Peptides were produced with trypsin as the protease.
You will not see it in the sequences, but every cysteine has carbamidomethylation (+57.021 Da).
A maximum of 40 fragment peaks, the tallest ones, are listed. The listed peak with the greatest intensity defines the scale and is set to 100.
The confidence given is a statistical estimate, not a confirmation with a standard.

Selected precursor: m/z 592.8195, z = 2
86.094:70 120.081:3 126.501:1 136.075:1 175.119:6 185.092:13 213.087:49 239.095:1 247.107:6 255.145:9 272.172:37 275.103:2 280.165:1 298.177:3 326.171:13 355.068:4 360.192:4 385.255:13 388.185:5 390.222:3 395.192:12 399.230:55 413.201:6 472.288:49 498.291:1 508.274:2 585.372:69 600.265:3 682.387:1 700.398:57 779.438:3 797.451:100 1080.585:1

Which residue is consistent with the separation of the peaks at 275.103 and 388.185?
Difference 113.082, in line with leucine or isoleucine (L/I) (residue mass 113.084).

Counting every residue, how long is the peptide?
10 residues long.

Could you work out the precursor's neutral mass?
Result 1183.624 Da; calc: (m/z − 1.00728) × 2.

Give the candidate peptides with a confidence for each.
(pyro)-QYLPDLSIPR - 0.99

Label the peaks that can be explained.
136.08 immonium Y | 175.12 y1 | 185.09 int(PD-CO) | 213.09 int(PD) | 247.11 a2 | 255.15 y2-NH3 | 272.17 y2 | 275.10 b2 | 280.17 int(SIP-H2O) | 298.18 int(SIP) | 326.17 int(LPD) | 360.19 a3 | 385.26 y3 | 388.19 b3 | 390.22 y7-H2O^2 | 399.23 y7^2 | 413.20 int(PDLS) | 472.29 y4 | 585.37 y5 | 600.27 b5 | 682.39 y6-H2O | 700.40 y6 | 779.44 y7-H2O | 797.45 y7

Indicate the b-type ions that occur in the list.
b2, b3 and b5.

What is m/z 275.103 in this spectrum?
The ion b2 accounts for m/z 275.103: the first 2 residues (QY), charge 1+.

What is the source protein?
Uncharacterized protein (SMACR_02786, A0A8S9A0Z6), residues 13 to 22.